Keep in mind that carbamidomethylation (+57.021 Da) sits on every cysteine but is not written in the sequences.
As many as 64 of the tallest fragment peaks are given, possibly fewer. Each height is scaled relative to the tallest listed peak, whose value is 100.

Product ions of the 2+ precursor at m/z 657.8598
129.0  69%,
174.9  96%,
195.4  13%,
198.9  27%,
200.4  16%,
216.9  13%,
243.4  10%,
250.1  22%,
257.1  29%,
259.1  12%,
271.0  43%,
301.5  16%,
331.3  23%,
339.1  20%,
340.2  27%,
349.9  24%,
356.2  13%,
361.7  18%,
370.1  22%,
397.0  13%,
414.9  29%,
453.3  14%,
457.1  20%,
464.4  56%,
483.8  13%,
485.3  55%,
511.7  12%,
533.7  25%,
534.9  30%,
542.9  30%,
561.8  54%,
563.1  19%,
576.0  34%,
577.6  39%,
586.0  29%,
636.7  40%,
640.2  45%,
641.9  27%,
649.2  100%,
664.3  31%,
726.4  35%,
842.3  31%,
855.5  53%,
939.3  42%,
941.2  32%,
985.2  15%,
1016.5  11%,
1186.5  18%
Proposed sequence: KQVELQEERR - 99%
PTMs: none; Elemental formula: C54H95N19O19; Mass error: -0.1 ppm; Bonds covered: 8 of 9; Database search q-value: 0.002
Peaks accounted for:
129.0  69% <?>,
174.9  96% <y1>,
195.4  13% <?>,
198.9  27% <?>,
200.4  16% <?>,
216.9  13% <?>,
243.4  10% <?>,
250.1  22% <?>,
257.1  29% <b2>,
259.1  12% <?>,
271.0  43% <?>,
301.5  16% <?>,
331.3  23% <y2>,
339.1  20% <b3-NH3>,
340.2  27% <?>,
349.9  24% <?>,
356.2  13% <b3>,
361.7  18% <?>,
370.1  22% <?>,
397.0  13% <?>,
414.9  29% <?>,
453.3  14% <?>,
457.1  20% <?>,
464.4  56% <?>,
483.8  13% <?>,
485.3  55% <b4>,
511.7  12% <?>,
533.7  25% <?>,
534.9  30% <?>,
542.9  30% <?>,
561.8  54% <?>,
563.1  19% <?>,
576.0  34% <?>,
577.6  39% <?>,
586.0  29% <?>,
636.7  40% <?>,
640.2  45% <?>,
641.9  27% <?>,
649.2  100% <parent-H2O^2>,
664.3  31% <?>,
726.4  35% <b6>,
842.3  31% <?>,
855.5  53% <b7>,
939.3  42% <?>,
941.2  32% <?>,
985.2  15% <?>,
1016.5  11% <?>,
1186.5  18% <y9>

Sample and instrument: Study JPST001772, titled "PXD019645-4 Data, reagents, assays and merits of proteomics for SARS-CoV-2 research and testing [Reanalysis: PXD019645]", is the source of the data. The proteins were cleaved with trypsin. Instrument: Orbitrap Fusion Lumos. The fragment scans are low resolution (about ±0.5 m/z).